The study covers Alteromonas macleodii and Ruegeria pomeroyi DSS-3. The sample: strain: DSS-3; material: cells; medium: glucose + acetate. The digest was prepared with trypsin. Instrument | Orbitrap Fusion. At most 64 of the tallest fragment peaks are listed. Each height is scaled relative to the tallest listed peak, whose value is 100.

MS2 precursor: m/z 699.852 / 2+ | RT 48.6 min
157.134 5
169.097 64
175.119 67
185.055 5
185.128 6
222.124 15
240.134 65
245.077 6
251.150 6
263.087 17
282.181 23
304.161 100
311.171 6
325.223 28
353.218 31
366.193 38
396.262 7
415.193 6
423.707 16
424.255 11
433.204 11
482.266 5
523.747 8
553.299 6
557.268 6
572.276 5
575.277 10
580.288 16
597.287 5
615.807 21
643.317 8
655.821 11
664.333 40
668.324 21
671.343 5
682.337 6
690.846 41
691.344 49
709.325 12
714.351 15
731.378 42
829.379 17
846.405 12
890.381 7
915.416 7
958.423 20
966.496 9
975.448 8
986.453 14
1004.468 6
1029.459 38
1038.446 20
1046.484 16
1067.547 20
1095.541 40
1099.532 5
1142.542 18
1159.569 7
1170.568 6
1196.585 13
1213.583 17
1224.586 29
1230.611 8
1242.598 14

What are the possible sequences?
APALAEDAAREER
ID confidence: 0.99

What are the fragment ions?
157.134  internal AL-28
169.097  b2
175.119  y1
185.128  internal AL
222.124  b3-18
240.134  b3
245.077  internal ED
282.181  internal PAL
304.161  y2
325.223  a4
353.218  b4
366.193  y6^2
396.262  a5
415.193  y3-18
423.707  y7^2
424.255  b5
433.204  y3
523.747  y9^2
553.299  b6
572.276  y4-17
580.288  y10^2
597.287  internal PALAED
615.807  y11^2
643.317  y5-17
655.821  y12-17^2
664.333  y12^2
668.324  b7
690.846  prec-18^2
691.344  prec-17^2
714.351  y6-17
731.378  y6
829.379  y7-17
846.405  y7
958.423  y8-17
966.496  b10
975.448  y8
1029.459  y9-17
1046.484  y9
1067.547  a11
1095.541  b11
1142.542  y10-17
1159.569  y10
1196.585  a12
1213.583  y11-17
1224.586  b12
1230.611  y11

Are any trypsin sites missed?
The number of missed sites is 1: after R10.

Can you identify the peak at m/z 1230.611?
The peak at m/z 1230.611 comes from y11, that is, the last 11 residues (ALAEDAAREER), charge 1+.

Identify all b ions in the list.
b2, b3, b4, b5, b6, b7, b10, b11 and b12.

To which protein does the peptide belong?
Dihydrolipoyllysine-residue succinyltransferase component of 2-oxoglutarate dehydrogenase complex (sucB, Q5LXC8, Ruegeria pomeroyi), residues 263 to 275.